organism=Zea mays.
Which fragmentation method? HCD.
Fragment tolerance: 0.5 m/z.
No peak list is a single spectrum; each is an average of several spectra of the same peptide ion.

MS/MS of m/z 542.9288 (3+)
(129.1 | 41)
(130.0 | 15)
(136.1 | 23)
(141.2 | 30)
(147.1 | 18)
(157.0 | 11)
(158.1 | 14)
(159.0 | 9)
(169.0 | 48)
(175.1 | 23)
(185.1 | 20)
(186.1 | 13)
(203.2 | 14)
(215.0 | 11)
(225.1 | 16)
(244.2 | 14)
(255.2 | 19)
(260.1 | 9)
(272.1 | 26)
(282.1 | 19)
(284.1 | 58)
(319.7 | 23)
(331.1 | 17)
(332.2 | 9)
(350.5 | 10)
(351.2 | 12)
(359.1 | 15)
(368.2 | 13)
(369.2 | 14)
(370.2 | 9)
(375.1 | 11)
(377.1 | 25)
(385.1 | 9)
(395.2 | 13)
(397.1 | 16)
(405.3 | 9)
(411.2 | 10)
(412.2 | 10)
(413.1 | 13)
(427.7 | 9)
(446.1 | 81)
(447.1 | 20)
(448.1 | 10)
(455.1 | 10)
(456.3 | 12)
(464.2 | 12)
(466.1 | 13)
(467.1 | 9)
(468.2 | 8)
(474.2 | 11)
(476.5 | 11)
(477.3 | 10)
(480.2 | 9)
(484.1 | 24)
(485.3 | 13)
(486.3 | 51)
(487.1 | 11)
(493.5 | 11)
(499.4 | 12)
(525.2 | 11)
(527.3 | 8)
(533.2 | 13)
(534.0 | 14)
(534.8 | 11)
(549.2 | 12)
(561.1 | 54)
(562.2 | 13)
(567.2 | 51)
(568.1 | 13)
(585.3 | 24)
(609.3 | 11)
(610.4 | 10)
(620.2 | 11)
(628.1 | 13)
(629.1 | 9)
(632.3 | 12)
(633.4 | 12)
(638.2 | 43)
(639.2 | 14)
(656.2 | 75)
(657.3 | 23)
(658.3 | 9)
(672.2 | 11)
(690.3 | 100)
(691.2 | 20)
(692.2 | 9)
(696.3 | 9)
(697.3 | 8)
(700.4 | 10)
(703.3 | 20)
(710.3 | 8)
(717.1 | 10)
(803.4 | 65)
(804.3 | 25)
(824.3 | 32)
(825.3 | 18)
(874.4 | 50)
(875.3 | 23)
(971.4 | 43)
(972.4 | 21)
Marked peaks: 157.0 y1-H2O or b3++, 158.1 y1-NH3, 175.1 y1, 225.1 b2, 272.1 y2, 284.1 a3, 359.1 y3, 377.1 b8++, 413.1 b4 or b9++, 446.1 y4, 447.1 y4 isotope, 484.1 b5, 486.3 y9++, 534.0 b11++, 561.1 y5, 562.2 y5 isotope, 567.2 b6-H2O, 568.1 b6-H2O isotope, 585.3 b6, 638.2 b7-H2O, 639.2 b7-H2O isotope, 656.2 b7, 657.3 b7 isotope, 672.2 y6-H2O, 690.3 y6, 691.2 y6 isotope, 803.4 y7, 804.3 y7 isotope, 824.3 b9, 825.3 b9 isotope, 874.4 y8, 875.3 y8 isotope, 971.4 y9, 972.4 y9 isotope
Putative peptide: HSSTATAPALEDSSPR - confident, 99%
Mods: none | Molecular formula: C66H107N21O27 | Monoisotopic mass: 1625.7645 Da | Intensity explained: 56% | Cleavages seen: 12 of 15